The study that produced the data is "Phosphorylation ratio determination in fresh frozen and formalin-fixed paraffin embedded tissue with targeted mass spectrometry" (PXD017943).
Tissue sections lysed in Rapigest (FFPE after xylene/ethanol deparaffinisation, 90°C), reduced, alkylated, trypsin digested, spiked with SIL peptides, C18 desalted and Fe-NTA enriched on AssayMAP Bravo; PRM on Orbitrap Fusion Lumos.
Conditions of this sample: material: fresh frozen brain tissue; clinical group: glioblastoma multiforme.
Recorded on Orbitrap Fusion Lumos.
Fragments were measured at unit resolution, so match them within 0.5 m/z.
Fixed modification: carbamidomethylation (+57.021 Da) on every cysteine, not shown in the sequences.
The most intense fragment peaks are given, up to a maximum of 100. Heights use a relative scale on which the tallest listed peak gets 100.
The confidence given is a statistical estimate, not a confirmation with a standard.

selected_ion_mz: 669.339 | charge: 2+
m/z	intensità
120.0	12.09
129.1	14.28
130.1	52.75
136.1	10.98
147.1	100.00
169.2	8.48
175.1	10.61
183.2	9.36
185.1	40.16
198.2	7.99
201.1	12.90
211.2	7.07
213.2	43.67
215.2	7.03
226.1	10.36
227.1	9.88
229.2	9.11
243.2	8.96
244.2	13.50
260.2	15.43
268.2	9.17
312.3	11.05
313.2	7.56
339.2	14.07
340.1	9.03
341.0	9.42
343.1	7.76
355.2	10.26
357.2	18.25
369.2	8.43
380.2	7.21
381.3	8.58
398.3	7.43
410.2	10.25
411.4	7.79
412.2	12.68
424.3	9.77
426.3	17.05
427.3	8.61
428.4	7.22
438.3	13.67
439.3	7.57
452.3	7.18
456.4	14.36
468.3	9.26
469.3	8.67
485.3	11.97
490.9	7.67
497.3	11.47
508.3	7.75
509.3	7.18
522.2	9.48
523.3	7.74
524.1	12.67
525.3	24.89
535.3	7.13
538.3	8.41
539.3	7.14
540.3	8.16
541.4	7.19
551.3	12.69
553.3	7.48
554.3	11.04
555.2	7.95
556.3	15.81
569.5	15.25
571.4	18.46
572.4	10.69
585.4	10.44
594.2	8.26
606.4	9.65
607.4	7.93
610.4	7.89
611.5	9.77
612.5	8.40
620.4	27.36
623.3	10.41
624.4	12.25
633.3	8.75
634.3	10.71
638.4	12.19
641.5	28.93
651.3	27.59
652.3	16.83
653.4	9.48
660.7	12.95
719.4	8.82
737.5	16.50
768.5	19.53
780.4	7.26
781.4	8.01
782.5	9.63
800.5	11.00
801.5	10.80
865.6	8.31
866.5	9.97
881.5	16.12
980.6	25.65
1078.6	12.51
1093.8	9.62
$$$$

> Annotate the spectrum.
y1 = 147.1 | y2 = 260.2 | b3 = 410.2 | b4 = 524.1 | b9 = 1078.6 | y1-H2O = 129.1 | y1-NH3 = 130.1 | y3-H2O = 357.2 | b3-H3PO4 = 312.3 | b4-H3PO4 = 426.3 | b5-H3PO4 = 554.3 | b5-H2O = 634.3 | b8-H3PO4 = 865.6 | b9-H3PO4 = 980.6 | prec-H3PO4²⁺ = 620.4 | prec-H2O²⁺ = 660.7

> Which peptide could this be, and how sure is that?
ES(+79.97)LNQVIVDLK
ID confidence: probable, 95%

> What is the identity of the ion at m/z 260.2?
m/z: 260.2 | Ion: y2 | Description: the last 2 residues (LK), charge 1+